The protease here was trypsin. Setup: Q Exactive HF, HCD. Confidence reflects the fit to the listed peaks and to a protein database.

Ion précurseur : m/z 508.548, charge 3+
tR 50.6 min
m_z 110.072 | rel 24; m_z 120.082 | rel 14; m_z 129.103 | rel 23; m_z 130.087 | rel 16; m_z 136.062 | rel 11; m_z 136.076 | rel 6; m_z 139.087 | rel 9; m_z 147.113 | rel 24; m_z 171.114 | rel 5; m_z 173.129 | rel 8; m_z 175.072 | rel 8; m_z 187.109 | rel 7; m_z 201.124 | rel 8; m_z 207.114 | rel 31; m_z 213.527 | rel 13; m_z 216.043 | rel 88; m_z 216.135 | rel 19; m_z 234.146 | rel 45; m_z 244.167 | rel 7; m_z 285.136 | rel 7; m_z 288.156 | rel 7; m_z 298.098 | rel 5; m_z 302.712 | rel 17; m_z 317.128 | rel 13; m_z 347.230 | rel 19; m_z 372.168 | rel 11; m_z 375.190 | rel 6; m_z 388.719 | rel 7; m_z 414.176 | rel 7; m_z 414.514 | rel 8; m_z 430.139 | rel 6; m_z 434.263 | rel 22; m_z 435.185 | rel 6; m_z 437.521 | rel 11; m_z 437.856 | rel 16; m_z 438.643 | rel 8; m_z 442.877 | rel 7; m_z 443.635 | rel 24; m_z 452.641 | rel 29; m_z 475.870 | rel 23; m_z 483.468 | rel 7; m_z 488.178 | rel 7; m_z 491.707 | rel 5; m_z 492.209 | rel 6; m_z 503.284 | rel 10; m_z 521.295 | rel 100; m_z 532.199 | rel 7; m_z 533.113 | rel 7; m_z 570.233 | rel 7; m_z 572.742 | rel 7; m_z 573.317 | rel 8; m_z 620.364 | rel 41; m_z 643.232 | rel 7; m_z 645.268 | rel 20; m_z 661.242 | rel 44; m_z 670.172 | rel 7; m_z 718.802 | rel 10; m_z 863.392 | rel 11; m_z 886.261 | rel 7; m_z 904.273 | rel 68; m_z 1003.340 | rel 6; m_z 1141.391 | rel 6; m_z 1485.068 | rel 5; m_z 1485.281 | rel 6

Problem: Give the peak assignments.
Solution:
ion	m/z
y1 +K	147.113
y2 +S	234.146
y3 +L	347.230
y4 +S	434.263
y5 +S	521.295
y6 +V	620.364
y7 +Y[+79.9663]	863.392
y10++ +HC[+57.0215]E	645.268
y11++ +F	718.802
b3 +SFH	372.168
b4 +C[+57.0215]	532.199
b5 +E	661.242
b6 +Y[+79.9663]	904.273
b6++	452.641
b7 +V	1003.340
y1-H2O	129.103
y1-NH3	130.087
y2-H2O	216.135
y5-H2O	503.284
b5-H2O	643.232
b6-H2O	886.261
b6-H2O++	443.635
a2	207.114
internal SL-CO	173.129
internal SS	175.072
internal VS	187.109
internal SL	201.124
internal FH	285.136
internal SSL	288.156
internal HC[+57.0215]	298.098
internal SSLS	375.190
internal Y[+79.9663]VS	430.139
internal C[+57.0215]EY[+79.9663]	533.113
internal HC[+57.0215]EY[+79.9663]	670.172
H immonium	110.072
F immonium	120.082
Y immonium	136.076
Y(ph) immonium	216.043

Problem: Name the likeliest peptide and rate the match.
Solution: SFHC[+57.0215]EY[+79.9663]VSSLSK [very strong]

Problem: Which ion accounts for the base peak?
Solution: At m/z 521.295 the ion is y5, which denotes the last 5 residues (SSLSK), charge 1+.

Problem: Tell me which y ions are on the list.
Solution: y1, y2, y3, y4, y5, y6, y7, y10 and y11.

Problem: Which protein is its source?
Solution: V-type proton ATPase subunit S1 (ATP6AP1, Q15904), residues 368 to 379.

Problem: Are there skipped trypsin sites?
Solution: Missed cleavages: none.